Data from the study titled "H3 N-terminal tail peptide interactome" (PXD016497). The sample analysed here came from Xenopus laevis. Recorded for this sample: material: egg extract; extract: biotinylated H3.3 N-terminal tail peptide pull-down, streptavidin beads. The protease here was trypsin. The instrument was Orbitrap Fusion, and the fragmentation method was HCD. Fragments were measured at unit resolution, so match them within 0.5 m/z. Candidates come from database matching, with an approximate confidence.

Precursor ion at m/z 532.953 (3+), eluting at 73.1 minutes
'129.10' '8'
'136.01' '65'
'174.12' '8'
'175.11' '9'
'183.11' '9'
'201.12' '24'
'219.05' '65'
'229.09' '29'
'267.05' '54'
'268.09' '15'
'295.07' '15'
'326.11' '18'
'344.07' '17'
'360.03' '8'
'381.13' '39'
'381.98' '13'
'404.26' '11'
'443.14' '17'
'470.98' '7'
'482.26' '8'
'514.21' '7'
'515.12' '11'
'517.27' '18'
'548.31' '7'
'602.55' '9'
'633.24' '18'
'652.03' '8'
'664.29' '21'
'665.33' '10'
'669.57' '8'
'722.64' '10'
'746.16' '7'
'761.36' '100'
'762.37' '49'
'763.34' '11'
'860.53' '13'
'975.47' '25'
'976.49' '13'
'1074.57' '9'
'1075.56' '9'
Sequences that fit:
  YMVEVDVPFLTRK: 99%
Monoisotopic mass: 1595.8382 Da | Share of listed intensity explained: 62% | Taxon: Xenopus laevis | Residues the ladder does not order: Y1-M2, T11-K13
Peak identities:
y1-H2O 129.10
imm(Y) 136.01
a2 267.05
b2 295.07
y8+++ 326.11
b6-H2O++ 360.03
y6++ 381.13
y3 404.26
y4 517.27
y10++ 602.55
y11++ 652.03
y5 664.29
y5 iso1 665.33
y6 761.36
y6 iso1 762.37
y7 860.53
y8 975.47
y8 iso1 976.49
y9 1074.57